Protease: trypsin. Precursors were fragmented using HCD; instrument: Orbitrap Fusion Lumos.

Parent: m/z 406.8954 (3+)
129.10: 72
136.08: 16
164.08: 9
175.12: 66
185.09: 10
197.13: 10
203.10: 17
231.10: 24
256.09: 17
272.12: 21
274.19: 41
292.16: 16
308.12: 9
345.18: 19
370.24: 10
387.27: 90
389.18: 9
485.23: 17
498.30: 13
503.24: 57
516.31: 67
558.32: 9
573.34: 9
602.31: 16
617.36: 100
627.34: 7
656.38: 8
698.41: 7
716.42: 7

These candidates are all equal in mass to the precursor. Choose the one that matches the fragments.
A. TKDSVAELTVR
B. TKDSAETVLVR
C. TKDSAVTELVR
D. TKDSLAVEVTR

C fits best.

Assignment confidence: 0.99
Peak labels: 175.12 y1; 203.10 internal TE-CO; 231.10 internal TE; 274.19 y2; 345.18 b3; 370.24 y3-NH3; 387.27 y3; 485.23 b5-H2O; 498.30 y4-H2O; 503.24 b5; 516.31 y4; 602.31 b6; 617.36 y5; 698.41 y6-H2O; 716.42 y6